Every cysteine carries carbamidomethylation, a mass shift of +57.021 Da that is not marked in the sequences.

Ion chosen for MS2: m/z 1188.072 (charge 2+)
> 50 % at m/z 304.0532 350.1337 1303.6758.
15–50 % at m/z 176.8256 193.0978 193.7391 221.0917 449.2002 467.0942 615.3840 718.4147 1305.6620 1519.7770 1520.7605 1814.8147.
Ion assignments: 615.3840 y5, 1303.6758 y11, 1519.7770 y13 +TD, 221.0917 b2 +GY, 350.1337 b3 +E, 449.2002 b4 +V, 193.0978 a2
Matches:
1) GYEVIYMTDPIDEYAVQQLK - 90%
Modifications: none | Chemical formula: C108H163N23O35S | Bonds covered: 6 of 19 | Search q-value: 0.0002 | Protein's organism: Toxoplasma gondii

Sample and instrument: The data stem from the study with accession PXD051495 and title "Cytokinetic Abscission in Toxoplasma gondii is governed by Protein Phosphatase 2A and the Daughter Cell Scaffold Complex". Sample source (organism): Toxoplasma gondii. Enzymatic digestion was performed using trypsin. The spectra were recorded on Q Exactive HF.